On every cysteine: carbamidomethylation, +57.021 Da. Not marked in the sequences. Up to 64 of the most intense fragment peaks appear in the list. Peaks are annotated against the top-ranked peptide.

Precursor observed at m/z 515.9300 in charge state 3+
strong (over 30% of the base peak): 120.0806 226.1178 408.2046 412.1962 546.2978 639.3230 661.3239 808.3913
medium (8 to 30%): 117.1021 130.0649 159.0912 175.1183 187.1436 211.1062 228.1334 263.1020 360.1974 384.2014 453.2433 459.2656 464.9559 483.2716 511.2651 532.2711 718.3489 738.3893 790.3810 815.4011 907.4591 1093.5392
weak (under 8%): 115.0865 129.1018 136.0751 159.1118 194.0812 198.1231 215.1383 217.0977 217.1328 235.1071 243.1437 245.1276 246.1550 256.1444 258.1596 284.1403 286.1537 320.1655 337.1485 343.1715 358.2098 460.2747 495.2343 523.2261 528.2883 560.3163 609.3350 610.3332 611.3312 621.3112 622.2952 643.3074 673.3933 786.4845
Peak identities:
120.0806,imm(F)
159.0912,imm(W)
175.1183,y1
198.1231,internal QP-CO
211.1062,b2-NH3
226.1178,internal QP
228.1334,b2
235.1071,internal FD-CO
246.1550,y2
258.1596,internal WV-CO
263.1020,internal FD
286.1537,internal WV
343.1715,y3-NH3
360.1974,y3
412.1962,internal PQW
453.2433,b4
459.2656,y4
511.2651,internal PQWV
528.2883,y5-H2O
546.2978,y5
611.3312,a5
621.3112,b5-H2O
622.2952,b5-NH3
639.3230,b5
643.3074,y6-H2O
661.3239,y6
738.3893,b6
790.3810,y7-H2O
808.3913,y7
907.4591,y8
1093.5392,y9
Proposed peptide: VQPQWVFDSVNAR
Estimated confidence: 0.99
Cleavages seen: 10 of 12 | Taxon: Homo sapiens

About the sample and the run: The biological source of the sample is Homo sapiens. These are HCD spectra.